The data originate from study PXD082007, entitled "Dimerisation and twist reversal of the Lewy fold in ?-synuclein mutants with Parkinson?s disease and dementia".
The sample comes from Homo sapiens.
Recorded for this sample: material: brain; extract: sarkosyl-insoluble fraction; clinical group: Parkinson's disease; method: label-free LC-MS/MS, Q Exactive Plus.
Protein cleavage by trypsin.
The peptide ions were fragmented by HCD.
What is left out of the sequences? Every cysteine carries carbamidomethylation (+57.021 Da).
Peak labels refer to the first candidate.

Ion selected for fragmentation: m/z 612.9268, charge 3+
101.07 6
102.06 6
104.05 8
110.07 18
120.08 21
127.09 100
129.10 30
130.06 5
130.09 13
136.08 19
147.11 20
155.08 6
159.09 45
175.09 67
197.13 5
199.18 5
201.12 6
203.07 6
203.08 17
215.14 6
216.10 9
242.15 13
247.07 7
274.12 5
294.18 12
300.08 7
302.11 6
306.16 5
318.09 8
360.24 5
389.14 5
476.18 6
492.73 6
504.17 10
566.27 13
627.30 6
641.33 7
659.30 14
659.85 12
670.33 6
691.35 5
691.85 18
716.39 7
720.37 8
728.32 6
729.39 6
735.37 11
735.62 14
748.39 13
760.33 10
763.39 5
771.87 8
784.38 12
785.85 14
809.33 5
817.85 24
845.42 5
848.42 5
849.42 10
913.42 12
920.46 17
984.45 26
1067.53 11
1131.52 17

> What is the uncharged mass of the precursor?
Take the m/z, subtract 1.00728, multiply what remains by 3, and you get 1835.759 Da.

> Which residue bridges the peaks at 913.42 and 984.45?
The two peaks differ by 71.03; this matches alanine (A), residue mass 71.04.

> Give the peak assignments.
* 147.11 = y1+ +K
* 360.24 = y3+ +GR
* 670.33 = y5+ +YM[Oxidation]
* 784.38 = y6+ +N
* 913.42 = y7+ +E
* 984.45 = y8+ +A
* 492.73 = y8++
* 1131.52 = y9+ +F
* 566.27 = y9++
* 659.30 = y10++ +W
* 760.33 = y12++ +SD
* 817.85 = y13++ +D
* 203.08 = b2+ +AM
* 129.10 = y1-H2O+
* 130.09 = y1-NH3+
* 849.42 = y7-CH4SO+
* 920.46 = y8-CH4SO+
* 1067.53 = y9-CH4SO+
* 627.30 = y10-CH4SO++
* 785.85 = y13-CH4SO++
* 809.33 = y13-NH3++
* 175.09 = a2+
* 203.07 = internal-DS
* 247.07 = internal-MD
* 274.12 = internal-DW-CO
* 300.08 = internal-DSD-H2O
* 302.11 = internal-DW
* 318.09 = internal-DSD
* 389.14 = internal-SDW
* 504.17 = internal-DSDW
* 102.06 = E immonium
* 104.05 = M immonium
* 120.08 = F immonium
* 136.08 = Y immonium
* 159.09 = W immonium

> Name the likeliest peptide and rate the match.
AMDSDWFAENYM[Oxidation]GRK
Assignment confidence: very strong

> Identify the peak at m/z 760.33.
m/z 760.33 = y12++; the last 12 residues (SDWFAENYMGRK), charge 2+.

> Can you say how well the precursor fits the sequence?
The theoretical value, m/z 612.9275, yields a relative error of -1.2 ppm.

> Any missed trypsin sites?
Yes; the enzyme missed 1, after R14.